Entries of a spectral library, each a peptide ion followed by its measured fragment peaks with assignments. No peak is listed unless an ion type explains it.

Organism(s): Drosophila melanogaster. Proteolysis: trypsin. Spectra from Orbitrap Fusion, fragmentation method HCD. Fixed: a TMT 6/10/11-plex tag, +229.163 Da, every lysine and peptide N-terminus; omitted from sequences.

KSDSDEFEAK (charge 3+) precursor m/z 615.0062
120.081 7 immonium F
230.170 55 intact tag
249.123 4 int EF-CO
277.118 3 int EF
294.218 6 b1²⁺
337.734 3 b2²⁺
376.276 32 y1
395.247 86 b3²⁺
438.764 5 b4²⁺
447.313 53 y2
487.272 3 b5-H2O²⁺
496.277 100 b5²⁺
558.346 6 y3-H2O
560.799 48 b6²⁺
576.356 33 y3
587.429 5 b1
609.005 16 prec-H2O³⁺
634.333 19 b7²⁺
698.855 28 b8²⁺
723.425 24 y4
734.374 8 b9²⁺
789.489 8 b3
852.468 20 y5
967.496 4 y6
991.549 10 b5
1054.528 15 y7
1120.592 6 b6
1256.589 4 y9
1396.704 4 b8
Estimated confidence: confident

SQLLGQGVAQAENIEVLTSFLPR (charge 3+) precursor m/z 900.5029
120.081 8 immonium F
175.119 15 y1
186.087 11 int GQ
200.103 21 int AQ
201.087 15 int AE
226.082 8 int EN-H2O
228.134 8 int NI
230.170 42 intact tag
243.108 9 int GQG
243.134 10 int IE
244.092 8 int EN
255.145 21 y2-NH3
272.171 38 y2
357.177 8 int ENI
385.255 13 y3
445.260 27 b2
530.349 15 a3
532.323 11 y4
558.344 65 b3
619.357 32 y5
671.428 80 b4
720.403 35 y6
728.449 34 b5
833.487 39 y7
856.507 42 b6
913.530 100 b7
932.556 35 y8
984.602 18 a8
1012.597 52 b8
1061.597 55 y9
1083.634 39 b9
1174.680 16 y10
1211.695 14 b10
1288.720 15 y11
1289.727 20 y11 M+1
1417.766 14 y12
1488.801 10 y13
1489.805 12 y13 M+1
Estimated confidence: confident

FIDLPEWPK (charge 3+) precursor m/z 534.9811
159.092 58 immonium W
199.108 5 int PE-CO
227.102 10 int PE
230.170 14 intact tag
237.168 17 y2²⁺
321.694 3 y3-NH3²⁺
349.243 3 a1
376.275 29 y1
377.238 11 b1
413.181 2 int PEW
462.327 2 a2
473.328 100 y2
490.322 7 b2
605.349 80 b3
641.397 1 y3-H2O
659.407 7 y3
690.438 5 a4
718.433 46 b4
770.439 2 y4-H2O
788.450 2 y4
815.486 5 b5
916.533 11 a6
944.528 28 b6
Estimated confidence: confident

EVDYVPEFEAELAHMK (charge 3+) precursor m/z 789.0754
120.081 24 immonium F
136.076 16 immonium Y
199.108 12 int PE-CO
201.087 6 int EA
209.103 6 int AH
227.102 30 int PE
230.170 66 intact tag
249.123 4 int EF-CO
277.118 9 int EF
322.691 16 y3²⁺
331.217 7 a1
348.154 5 int FEA
358.209 4 y4²⁺
359.212 12 b1
374.170 14 int PEF
376.275 72 y1
430.286 5 a2
458.281 11 b2
475.218 5 int DYVP
503.213 20 int PEFE
507.315 54 y2
573.307 65 b3
574.251 6 int PEFEA
644.374 40 y3
703.292 7 int PEFEAE
708.377 7 a4
715.411 26 y4
736.370 71 b4
807.444 14 a5
828.495 12 y5
835.439 100 b5
957.537 5 y6
1028.575 7 y7
1029.578 8 y7 M+1
1061.533 16 b7
1062.536 17 b7 M+1
Estimated confidence: confident

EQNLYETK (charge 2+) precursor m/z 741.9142
136.076 3 immonium Y
230.170 100 intact tag
243.109 4 int QN
331.218 28 a1
356.193 3 int QNL
359.213 50 b1
376.275 35 y1
459.276 12 a2
459.313 2 y2-H2O
477.323 50 y2
487.271 33 b2
573.319 18 a3
584.287 2 b3-NH3
588.355 7 y3-H2O
601.314 61 b3
606.366 36 y3
686.404 32 a4
714.399 51 b4
732.909 9 prec-H2O²⁺
733.402 25 prec-NH3²⁺
751.419 2 y4-H2O
769.430 46 y4
849.467 10 a5
860.435 2 b5-NH3
877.462 34 b5
882.514 18 y5
978.508 7 a6
979.525 4 y6-NH3
989.477 3 b6-NH3
996.557 15 y6
1006.504 33 b6
1079.558 2 a7
1089.536 2 b7-H2O
1106.608 2 y7-H2O
1107.552 7 b7
1124.618 12 y7
Estimated confidence: confident